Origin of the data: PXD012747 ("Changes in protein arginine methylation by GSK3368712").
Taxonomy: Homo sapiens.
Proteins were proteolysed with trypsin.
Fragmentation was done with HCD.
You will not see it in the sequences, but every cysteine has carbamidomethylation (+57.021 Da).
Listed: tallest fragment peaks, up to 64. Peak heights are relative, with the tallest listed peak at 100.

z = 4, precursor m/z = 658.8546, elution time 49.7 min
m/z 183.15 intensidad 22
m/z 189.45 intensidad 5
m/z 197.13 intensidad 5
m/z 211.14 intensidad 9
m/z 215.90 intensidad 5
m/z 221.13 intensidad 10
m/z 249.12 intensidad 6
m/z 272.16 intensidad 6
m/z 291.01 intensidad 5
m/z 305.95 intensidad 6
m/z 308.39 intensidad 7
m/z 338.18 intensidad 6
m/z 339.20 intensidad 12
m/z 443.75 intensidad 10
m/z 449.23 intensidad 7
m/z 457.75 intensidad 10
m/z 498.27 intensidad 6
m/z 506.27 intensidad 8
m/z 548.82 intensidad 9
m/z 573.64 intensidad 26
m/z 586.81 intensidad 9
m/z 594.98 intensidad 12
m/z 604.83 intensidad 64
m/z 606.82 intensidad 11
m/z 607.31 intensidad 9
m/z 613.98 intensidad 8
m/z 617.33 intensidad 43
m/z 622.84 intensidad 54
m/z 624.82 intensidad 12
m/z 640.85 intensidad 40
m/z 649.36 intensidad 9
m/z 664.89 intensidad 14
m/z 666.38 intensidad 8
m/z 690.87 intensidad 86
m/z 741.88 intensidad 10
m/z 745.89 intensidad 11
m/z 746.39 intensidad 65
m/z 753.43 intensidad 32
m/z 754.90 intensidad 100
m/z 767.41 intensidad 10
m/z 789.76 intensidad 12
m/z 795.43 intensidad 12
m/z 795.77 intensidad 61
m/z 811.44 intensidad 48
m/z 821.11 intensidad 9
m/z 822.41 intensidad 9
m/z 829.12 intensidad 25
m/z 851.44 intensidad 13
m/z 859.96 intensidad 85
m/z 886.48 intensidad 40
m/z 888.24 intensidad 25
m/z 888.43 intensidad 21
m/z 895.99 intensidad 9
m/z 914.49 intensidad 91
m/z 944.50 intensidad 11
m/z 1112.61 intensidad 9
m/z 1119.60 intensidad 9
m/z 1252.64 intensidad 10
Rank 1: FTNQR(me2)APAPLQFGGLR(me2)GSAPFSEK
Conf.: 85%
Other contenders: anything else (15%)
Modifications: dimethylation on R5 and dimethylation on R16
Molecular formula: C120H186N34O33
Mass error: -1.1 ppm
Backbone bonds with an ion: 10 of 23
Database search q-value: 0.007
Protein: Death-inducer obliterator 1 (DIDO1, Q9BTC0)
Position in protein: 1978-2001
Order not shown by the fragments: N3-R5, P7-A8, G13-A19, P20-K24
Ion assignments:
m/z 183.15 intensidad 22 internal PL-CO
m/z 189.45 intensidad 5 ?
m/z 197.13 intensidad 5 ?
m/z 211.14 intensidad 9 internal PL
m/z 215.90 intensidad 5 ?
m/z 221.13 intensidad 10 a2+
m/z 249.12 intensidad 6 b2+
m/z 272.16 intensidad 6 ?
m/z 291.01 intensidad 5 ?
m/z 305.95 intensidad 6 ?
m/z 308.39 intensidad 7 ?
m/z 338.18 intensidad 6 b5++
m/z 339.20 intensidad 12 internal PLQ
m/z 443.75 intensidad 10 ?
m/z 449.23 intensidad 7 b8-NH3++
m/z 457.75 intensidad 10 b8++
m/z 498.27 intensidad 6 ?
m/z 506.27 intensidad 8 b9++
m/z 548.82 intensidad 9 ?
m/z 573.64 intensidad 26 y16+++
m/z 586.81 intensidad 9 ?
m/z 594.98 intensidad 12 ?
m/z 604.83 intensidad 64 ?
m/z 606.82 intensidad 11 ?
m/z 607.31 intensidad 9 y5+
m/z 613.98 intensidad 8 ?
m/z 617.33 intensidad 43 y12++
m/z 622.84 intensidad 54 ?
m/z 624.82 intensidad 12 ?
m/z 640.85 intensidad 40 ?
m/z 649.36 intensidad 9 ?
m/z 664.89 intensidad 14 ?
m/z 666.38 intensidad 8 ?
m/z 690.87 intensidad 86 y13++
m/z 741.88 intensidad 10 ?
m/z 745.89 intensidad 11 y14-H2O++
m/z 746.39 intensidad 65 b6+
m/z 753.43 intensidad 32 ?
m/z 754.90 intensidad 100 y14++
m/z 767.41 intensidad 10 ?
m/z 789.76 intensidad 12 ?
m/z 795.43 intensidad 12 y22+++
m/z 795.77 intensidad 61 ?
m/z 811.44 intensidad 48 y15++
m/z 821.11 intensidad 9 ?
m/z 822.41 intensidad 9 ?
m/z 829.12 intensidad 25 y23+++
m/z 851.44 intensidad 13 ?
m/z 859.96 intensidad 85 y16++
m/z 886.48 intensidad 40 y17-H2O++
m/z 888.24 intensidad 25 ?
m/z 888.43 intensidad 21 ?
m/z 895.99 intensidad 9 ?
m/z 914.49 intensidad 91 b8+
m/z 944.50 intensidad 11 ?
m/z 1112.61 intensidad 9 ?
m/z 1119.60 intensidad 9 ?
m/z 1252.64 intensidad 10 ?